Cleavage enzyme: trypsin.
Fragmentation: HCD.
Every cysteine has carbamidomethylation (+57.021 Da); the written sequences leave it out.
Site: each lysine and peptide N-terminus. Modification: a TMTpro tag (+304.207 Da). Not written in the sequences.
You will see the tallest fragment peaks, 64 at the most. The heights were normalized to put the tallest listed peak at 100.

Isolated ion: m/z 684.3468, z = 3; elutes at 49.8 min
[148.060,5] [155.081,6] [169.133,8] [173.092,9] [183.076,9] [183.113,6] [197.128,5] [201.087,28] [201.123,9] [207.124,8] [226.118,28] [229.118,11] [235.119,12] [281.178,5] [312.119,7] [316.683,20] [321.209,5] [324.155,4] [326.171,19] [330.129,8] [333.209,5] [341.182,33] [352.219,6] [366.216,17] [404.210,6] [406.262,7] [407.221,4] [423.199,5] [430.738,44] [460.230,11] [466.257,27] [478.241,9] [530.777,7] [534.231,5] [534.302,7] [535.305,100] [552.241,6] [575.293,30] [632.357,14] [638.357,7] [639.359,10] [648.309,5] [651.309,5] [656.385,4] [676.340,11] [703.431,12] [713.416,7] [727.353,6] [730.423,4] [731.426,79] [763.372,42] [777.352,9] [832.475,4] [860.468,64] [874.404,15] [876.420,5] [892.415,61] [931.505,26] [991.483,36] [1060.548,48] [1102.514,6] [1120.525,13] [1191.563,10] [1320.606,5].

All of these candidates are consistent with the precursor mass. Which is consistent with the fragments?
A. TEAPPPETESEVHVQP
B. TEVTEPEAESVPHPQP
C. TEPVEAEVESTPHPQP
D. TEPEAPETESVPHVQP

Best fit: C
Compare the matched b and y ions: 2 for A, 5 for B, 17 for C and 3 for D.

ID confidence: 0.99
Identified fragments: [(169.133, "PV-CO internal"), (173.092, "EA-CO internal"), (183.076, "EA-H2O internal"), (197.128, "PV internal"), (201.087, "EA internal"), (201.123, "VE-CO internal"), (207.124, "PH-CO internal"), (226.118, "y(2)-H2O+"), (229.118, "VE internal"), (235.119, "PH internal"), (312.119, "EAE-H2O internal"), (324.155, "y(3)-NH3+"), (326.171, "EPV internal"), (330.129, "EAE internal"), (341.182, "y(3)+"), (406.262, "b(1)+"), (423.199, "STPH internal"), (460.230, "y(4)-H2O+"), (478.241, "y(4)+"), (535.305, "b(2)+"), (575.293, "y(5)+"), (632.357, "b(3)+"), (676.340, "y(6)+"), (703.431, "a(4)+"), (713.416, "b(4)-H2O+"), (731.426, "b(4)+"), (763.372, "y(7)+"), (832.475, "a(5)+"), (860.468, "b(5)+"), (874.404, "y(8)-H2O+"), (892.415, "y(8)+"), (931.505, "b(6)+"), (991.483, "y(9)+"), (1060.548, "b(7)+"), (1102.514, "y(10)-H2O+"), (1120.525, "y(10)+"), (1191.563, "y(11)+"), (1320.606, "y(12)+")]